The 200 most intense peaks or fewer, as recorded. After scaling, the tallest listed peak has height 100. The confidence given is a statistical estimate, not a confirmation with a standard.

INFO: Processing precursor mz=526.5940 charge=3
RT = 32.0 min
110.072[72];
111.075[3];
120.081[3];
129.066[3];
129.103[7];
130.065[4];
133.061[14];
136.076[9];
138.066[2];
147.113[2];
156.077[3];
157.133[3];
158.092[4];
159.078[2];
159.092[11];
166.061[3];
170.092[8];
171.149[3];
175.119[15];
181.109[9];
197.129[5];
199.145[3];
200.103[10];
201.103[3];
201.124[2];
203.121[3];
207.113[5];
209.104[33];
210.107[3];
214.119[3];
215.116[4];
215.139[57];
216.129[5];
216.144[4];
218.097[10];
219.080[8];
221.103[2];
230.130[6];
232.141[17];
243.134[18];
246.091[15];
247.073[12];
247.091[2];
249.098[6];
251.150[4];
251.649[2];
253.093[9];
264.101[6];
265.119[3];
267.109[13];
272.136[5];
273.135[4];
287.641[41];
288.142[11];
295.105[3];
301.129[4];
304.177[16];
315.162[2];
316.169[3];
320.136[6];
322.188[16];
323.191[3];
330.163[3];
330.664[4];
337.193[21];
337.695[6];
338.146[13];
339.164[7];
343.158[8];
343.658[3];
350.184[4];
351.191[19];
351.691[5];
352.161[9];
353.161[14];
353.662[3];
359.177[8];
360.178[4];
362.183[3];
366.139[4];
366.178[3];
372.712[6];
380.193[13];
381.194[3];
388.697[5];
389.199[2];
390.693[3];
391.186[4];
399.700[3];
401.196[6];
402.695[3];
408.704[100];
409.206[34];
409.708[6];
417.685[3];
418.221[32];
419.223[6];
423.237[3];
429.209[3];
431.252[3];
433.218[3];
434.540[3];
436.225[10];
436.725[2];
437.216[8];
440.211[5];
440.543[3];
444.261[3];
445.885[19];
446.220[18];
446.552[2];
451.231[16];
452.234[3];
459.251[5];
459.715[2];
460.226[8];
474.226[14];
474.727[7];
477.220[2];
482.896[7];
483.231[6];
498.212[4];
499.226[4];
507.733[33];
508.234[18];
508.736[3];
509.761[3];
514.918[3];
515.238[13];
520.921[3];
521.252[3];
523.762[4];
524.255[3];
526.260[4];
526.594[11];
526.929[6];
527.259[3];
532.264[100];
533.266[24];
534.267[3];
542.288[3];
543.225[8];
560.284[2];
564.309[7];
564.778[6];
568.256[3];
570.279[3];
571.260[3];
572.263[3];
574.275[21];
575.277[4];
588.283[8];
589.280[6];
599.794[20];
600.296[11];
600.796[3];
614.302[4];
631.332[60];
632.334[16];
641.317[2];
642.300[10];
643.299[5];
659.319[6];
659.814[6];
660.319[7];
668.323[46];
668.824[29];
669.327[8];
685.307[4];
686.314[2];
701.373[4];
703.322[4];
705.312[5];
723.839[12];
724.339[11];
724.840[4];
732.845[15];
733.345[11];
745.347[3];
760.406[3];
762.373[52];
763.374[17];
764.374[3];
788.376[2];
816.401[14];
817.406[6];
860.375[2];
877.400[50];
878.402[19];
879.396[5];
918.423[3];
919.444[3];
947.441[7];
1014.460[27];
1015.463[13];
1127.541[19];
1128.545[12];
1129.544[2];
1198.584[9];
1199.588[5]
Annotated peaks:
y1 +R 175.119
y2 +G 232.141
y3 +W 418.221
y4 +N 532.264
y5 +V 631.332
y5++ 316.169
y6 +M 762.373
y7 +D 877.400
y8 +H 1014.460
y8++ 507.733
y9 +L 1127.541
y10 +A 1198.584
y10++ 599.794
y11++ +H 668.323
y11+++ 445.885
y12++ +E 732.845
b2 +LE 243.134
b3 +H 380.193
b4 +A 451.231
b5 +L 564.309
b6 +H 701.373
b6++ 351.191
b7 +D 816.401
b7++ 408.704
b8 +M 947.441
b8++ 474.226
b9++ +V 523.762
y1-NH3 158.092
y2-NH3 215.116
y3-NH3 401.196
y3-NH3++ 201.103
y4-NH3 515.238
y5-NH3 614.302
y6-NH3 745.347
y7-NH3 860.375
y11-H2O++ 659.319
y12-H2O++ 723.839
b3-H2O 362.183
b4-H2O 433.218
b7-H2O++ 399.700
a2 215.139
a4 423.237
a8 919.444
prec-NH3+++ 520.921
prec+++ 526.594
int(HA-CO) 181.109
int(HA) 209.104
int(VN) 214.119
int(DM-CO) 219.080
int(DM) 247.073
int(EH-H2O) 249.098
int(LH) 251.150
int(HD) 253.093
int(EH) 267.109
int(NW-CO) 273.135
int(NW) 301.129
int(EHA-H2O) 320.136
int(HAL) 322.188
int(EHA) 338.146
int(LHD) 366.178
int(ALHD) 437.216
int(HALH) 459.251
immonium H 110.072
immonium W 159.092
immonium H 13C 111.075
int(HA) 13C 210.107
a2 13C 216.144
int(HAL) 13C 323.191
b6++ 13C 351.691
b3 13C 381.194
b7++ 13C 409.206
b7++ 13C2 409.708
y3 13C 419.223
y11+++ 13C 446.220
y11+++ 13C2 446.552
b4 13C 452.234
b8++ 13C 474.727
y8++ 13C 508.234
y8++ 13C2 508.736
prec-NH3+++ 13C 521.252
b9++ 13C 524.255
prec+++ 13C 526.929
prec+++ 13C2 527.259
y4 13C 533.266
y4 13C2 534.267
y10++ 13C 600.296
y10++ 13C2 600.796
y5 13C 632.334
y11-H2O++ 13C 659.814
y11-H2O++ 13C2 660.319
y11++ 13C 668.824
y11++ 13C2 669.327
y12-H2O++ 13C 724.339
y12-H2O++ 13C2 724.840
y12++ 13C 733.345
y6 13C 763.374
y6 13C2 764.374
b7 13C 817.406
y7 13C 878.402
y7 13C2 879.396
y8 13C 1015.463
y9 13C 1128.545
y9 13C2 1129.544
y10 13C 1199.588
Ranked matches:
#1 LEHALHDMVNWGR [firm, 99%]
Mods: none | Chemical formula: C69H104N22O19S | Explained intensity: 74% | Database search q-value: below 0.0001 | Observed mass: 1576.760 Da

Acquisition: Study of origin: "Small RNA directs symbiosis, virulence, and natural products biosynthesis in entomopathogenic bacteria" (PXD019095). Taxonomy: Photorhabdus laumondii. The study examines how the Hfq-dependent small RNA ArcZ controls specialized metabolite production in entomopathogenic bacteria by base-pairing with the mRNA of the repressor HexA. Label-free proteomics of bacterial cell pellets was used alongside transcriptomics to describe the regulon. Digestion of the proteins employed trypsin. Run on Q Exactive.